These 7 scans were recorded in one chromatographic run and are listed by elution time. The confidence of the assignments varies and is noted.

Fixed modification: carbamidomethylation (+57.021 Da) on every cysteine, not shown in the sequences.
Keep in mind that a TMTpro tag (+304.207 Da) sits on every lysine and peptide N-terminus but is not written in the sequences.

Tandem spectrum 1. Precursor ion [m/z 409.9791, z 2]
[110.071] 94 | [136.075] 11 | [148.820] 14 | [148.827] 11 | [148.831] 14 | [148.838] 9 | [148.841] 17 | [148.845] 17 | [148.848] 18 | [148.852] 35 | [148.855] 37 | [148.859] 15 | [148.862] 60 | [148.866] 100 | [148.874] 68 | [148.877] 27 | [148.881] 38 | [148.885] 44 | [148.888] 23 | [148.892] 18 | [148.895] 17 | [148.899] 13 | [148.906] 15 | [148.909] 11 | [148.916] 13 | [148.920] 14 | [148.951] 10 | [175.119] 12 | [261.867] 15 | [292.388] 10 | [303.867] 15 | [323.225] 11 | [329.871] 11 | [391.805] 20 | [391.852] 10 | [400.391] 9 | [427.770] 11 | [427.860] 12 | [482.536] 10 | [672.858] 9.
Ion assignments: -
Sequences that fit: unknown
Observed mass: 817.944 Da

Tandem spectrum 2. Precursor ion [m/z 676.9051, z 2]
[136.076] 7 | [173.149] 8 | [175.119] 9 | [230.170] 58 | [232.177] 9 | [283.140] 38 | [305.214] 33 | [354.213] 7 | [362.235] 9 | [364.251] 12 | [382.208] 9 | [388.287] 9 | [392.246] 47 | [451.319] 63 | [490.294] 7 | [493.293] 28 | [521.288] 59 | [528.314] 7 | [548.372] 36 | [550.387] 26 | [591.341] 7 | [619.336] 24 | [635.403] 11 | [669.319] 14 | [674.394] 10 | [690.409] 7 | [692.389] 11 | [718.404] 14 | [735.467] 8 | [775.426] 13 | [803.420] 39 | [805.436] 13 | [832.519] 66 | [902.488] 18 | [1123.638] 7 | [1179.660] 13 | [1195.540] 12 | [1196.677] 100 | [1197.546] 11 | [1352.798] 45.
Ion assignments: 305.214 -> whole tag, 362.235 -> b_1, 451.319 -> y_1, 490.294 -> b_2, 548.372 -> y_2, 591.341 -> a_3, 619.336 -> b_3, 635.403 -> y_3, 690.409 -> a_4, 718.404 -> b_4, 805.436 -> b_5, 902.488 -> b_6, 1352.798 -> p
Sequences that fit:
1. GQEVSPK: fairly high
2. SEPGQVK: very low
The fragments do not clearly separate these candidates.
Modified residues: only the fixed ones
Bonds covered: 6 of 6
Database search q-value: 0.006
Source protein: Ubiquitin carboxyl-terminal hydrolase isozyme L1 (Uchl1, Q9R0P9)
Observed mass: 1351.796 Da

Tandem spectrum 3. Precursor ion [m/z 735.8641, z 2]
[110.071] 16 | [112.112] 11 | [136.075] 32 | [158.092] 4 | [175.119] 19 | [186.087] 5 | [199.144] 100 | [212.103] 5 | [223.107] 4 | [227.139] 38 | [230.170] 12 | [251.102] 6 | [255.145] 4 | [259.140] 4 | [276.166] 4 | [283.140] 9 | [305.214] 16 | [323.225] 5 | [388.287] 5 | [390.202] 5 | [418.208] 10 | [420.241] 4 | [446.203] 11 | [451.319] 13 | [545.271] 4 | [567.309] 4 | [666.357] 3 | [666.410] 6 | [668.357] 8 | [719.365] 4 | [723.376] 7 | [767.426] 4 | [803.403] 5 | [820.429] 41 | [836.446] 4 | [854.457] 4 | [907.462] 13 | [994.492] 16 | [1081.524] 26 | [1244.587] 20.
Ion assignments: -
Sequences that fit: none found
Observed mass: 1469.714 Da

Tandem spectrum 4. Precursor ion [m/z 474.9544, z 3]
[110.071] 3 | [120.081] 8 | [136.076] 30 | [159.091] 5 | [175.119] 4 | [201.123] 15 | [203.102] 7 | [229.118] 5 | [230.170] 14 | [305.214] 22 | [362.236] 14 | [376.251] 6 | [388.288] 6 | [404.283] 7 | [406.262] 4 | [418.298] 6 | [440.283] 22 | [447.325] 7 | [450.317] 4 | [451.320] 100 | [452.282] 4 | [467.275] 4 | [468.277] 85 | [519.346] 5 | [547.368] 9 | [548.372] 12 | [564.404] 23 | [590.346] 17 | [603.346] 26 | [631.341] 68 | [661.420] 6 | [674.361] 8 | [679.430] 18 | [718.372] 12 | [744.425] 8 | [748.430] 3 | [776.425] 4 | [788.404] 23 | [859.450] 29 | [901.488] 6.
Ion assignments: -
Sequences that fit: no confident match
Observed mass: 1421.841 Da

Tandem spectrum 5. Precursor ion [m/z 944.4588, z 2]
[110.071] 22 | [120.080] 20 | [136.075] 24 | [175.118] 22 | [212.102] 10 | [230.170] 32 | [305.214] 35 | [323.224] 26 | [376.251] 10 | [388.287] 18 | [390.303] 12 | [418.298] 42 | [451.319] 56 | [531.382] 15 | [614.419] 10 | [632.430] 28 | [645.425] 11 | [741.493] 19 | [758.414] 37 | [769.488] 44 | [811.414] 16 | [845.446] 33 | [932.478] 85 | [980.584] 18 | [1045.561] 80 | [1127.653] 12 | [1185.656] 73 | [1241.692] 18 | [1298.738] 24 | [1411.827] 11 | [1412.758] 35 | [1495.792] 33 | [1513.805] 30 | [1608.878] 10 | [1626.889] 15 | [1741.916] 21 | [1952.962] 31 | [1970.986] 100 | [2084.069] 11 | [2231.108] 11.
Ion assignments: -
Sequences that fit: unknown
Observed mass: 1886.903 Da

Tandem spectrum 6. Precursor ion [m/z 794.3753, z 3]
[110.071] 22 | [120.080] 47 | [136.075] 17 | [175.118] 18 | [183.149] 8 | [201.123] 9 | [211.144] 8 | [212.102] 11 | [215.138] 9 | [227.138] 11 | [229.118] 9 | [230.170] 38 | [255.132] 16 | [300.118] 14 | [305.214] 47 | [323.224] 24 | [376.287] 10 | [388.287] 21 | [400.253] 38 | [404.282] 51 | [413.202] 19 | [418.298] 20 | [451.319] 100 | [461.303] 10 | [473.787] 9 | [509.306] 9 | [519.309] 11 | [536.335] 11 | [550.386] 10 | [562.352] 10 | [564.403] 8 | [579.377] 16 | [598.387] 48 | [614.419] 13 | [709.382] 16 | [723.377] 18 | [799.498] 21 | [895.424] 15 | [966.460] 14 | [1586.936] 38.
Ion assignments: -
Sequences that fit: no peptide assigned
Observed mass: 2380.104 Da

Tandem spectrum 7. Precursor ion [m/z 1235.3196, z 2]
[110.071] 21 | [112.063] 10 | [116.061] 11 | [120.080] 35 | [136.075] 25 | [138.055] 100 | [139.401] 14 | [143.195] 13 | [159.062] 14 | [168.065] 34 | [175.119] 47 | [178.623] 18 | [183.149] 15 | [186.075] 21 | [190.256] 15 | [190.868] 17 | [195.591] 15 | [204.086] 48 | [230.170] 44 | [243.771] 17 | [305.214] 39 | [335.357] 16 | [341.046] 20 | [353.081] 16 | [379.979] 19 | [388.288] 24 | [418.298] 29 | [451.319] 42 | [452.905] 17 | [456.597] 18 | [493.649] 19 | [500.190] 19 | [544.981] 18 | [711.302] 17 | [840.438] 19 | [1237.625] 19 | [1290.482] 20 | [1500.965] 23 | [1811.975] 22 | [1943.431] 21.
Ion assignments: -
Sequences that fit: unassigned
Observed mass: 2468.625 Da

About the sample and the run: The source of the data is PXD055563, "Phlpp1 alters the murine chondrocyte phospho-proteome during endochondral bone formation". Organism: Mus musculus. Sample details: material: chondrocytes; extract: total protein (unenriched); fraction: 01. Protein digestion was performed with trypsin. Run on Orbitrap Fusion Lumos.